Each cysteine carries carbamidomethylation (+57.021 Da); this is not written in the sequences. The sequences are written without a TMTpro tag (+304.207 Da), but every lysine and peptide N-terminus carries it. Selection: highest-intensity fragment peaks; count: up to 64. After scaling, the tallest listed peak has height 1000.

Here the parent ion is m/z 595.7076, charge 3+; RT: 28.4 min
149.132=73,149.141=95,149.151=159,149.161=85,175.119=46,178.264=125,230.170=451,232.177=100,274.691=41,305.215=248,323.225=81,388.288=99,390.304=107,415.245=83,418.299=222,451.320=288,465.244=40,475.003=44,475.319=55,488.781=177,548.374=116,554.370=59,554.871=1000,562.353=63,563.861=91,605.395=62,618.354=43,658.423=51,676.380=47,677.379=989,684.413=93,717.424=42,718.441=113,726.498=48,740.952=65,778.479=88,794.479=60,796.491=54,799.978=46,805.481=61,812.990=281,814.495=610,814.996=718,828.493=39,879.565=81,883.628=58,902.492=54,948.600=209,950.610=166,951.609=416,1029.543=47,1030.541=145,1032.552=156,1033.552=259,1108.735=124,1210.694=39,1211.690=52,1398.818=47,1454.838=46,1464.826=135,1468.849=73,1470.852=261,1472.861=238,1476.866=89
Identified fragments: 451.320 y(1) +K; 883.628 y(2) +K; 1108.735 y(4) +PQ; 554.871 y(4)^2+; 684.413 y(7)^2+ +GSD; 418.299 b(1) +L; 475.319 b(2) +G; 562.353 b(3) +S; 677.379 b(4) +D; 902.492 b(6) +PQ; 390.304 a(1); 658.423 internal PQK; 305.215 tag ion
Peptide call: LGSDPQKK
Assignment confidence: almost certain
PTMs: only the fixed ones
Monoisotopic mass: 1784.0978 Da
Share of listed intensity explained: 33%
Precursor neutral mass: 1784.101 Da
Order not shown by the fragments: P5-Q6

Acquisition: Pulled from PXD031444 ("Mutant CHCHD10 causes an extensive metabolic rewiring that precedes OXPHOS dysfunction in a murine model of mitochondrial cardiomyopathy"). The sample comes from Mus musculus. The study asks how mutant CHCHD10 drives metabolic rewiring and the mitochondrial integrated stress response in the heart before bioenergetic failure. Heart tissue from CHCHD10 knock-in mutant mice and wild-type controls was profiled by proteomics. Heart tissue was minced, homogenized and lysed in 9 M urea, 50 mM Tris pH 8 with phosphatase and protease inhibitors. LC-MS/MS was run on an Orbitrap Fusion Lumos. Recorded for this sample: material: heart. Digestion enzyme: trypsin. Instrument: Orbitrap Fusion Lumos, HCD.